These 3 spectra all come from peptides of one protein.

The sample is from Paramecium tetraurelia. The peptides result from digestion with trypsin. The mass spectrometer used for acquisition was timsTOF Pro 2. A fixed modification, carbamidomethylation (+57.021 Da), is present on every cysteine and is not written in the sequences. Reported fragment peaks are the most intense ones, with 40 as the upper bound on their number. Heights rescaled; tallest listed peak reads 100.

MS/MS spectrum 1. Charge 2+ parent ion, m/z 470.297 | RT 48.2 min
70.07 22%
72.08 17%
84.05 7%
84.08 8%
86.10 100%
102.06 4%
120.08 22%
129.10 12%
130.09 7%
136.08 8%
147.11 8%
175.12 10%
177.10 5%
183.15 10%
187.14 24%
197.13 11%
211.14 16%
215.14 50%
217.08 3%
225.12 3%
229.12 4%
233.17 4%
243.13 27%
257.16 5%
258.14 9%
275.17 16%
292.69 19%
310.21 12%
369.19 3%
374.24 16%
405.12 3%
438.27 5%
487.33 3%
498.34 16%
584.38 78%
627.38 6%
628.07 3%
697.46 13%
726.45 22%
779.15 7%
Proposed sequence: EIIPLVQK
How sure: very high, 99%
Peak assignments: {"P immonium": 70.07, "V immonium": 72.08, "E-H2O immonium": 84.05, "K-NH3 immonium": 84.08, "L/I immonium": 86.10, "a1+": 102.06, "y1-H2O+": 129.10, "y1-NH3+": 130.09, "y1+": 147.11, "int IP-CO": 183.15, "int IP": 211.14, "a2+": 215.14, "b2-H2O+": 225.12, "b2+": 243.13, "y2-H2O+": 257.16, "y2-NH3+": 258.14, "y2+": 275.17, "y5++": 292.69, "int PLV": 310.21, "y3+": 374.24, "int PLVQ": 438.27, "y4+": 487.33, "y5+": 584.38, "y6+": 697.46}

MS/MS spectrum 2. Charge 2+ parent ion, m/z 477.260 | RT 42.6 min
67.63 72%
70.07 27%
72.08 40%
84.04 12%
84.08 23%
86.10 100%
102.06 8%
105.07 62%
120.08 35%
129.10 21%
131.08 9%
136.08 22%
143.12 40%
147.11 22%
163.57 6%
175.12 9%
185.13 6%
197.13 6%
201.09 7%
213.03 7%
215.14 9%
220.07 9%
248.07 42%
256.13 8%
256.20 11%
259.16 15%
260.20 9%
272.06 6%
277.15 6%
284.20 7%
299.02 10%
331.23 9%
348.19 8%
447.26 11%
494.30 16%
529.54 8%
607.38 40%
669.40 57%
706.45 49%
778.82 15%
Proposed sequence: SCVLYALK
How sure: very high, 99%
Peak assignments: {"V immonium": 72.08, "K-NH3 immonium": 84.08, "L/I immonium": 86.10, "y1-H2O+": 129.10, "Y immonium": 136.08, "y1+": 147.11, "int AL": 185.13, "a2+": 220.07, "b2+": 248.07, "y2+": 260.20, "int LY": 277.15, "y3+": 331.23, "int VLYA": 447.26, "y4+": 494.30, "y5+": 607.38, "y6+": 706.45}

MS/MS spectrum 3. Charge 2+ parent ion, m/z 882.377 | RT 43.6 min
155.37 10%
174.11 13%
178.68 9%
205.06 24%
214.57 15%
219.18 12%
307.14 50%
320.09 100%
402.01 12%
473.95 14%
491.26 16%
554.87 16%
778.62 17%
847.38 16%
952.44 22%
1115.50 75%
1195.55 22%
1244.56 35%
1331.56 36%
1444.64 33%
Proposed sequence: M[+15.9949]GDLSEYSSSAEAICK
How sure: very high, 99%
Peak assignments: {"b2+": 205.06, "y2+": 307.14, "b3+": 320.09, "y4+": 491.26, "y8-H2O+": 847.38, "y9+": 952.44, "y10+": 1115.50, "y11+": 1244.56, "y12+": 1331.56}

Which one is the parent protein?
Condensin complex subunit 1 C-terminal domain-containing protein (GSPATT00015029001, A0DAQ5).

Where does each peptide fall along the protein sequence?
SCVLYALK (313-320), MGDLSEYSSSAEAICK (731-746), EIIPLVQK (916-923).

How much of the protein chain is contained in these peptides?
The coverage comes to 32 of 1120 residues, or 3%.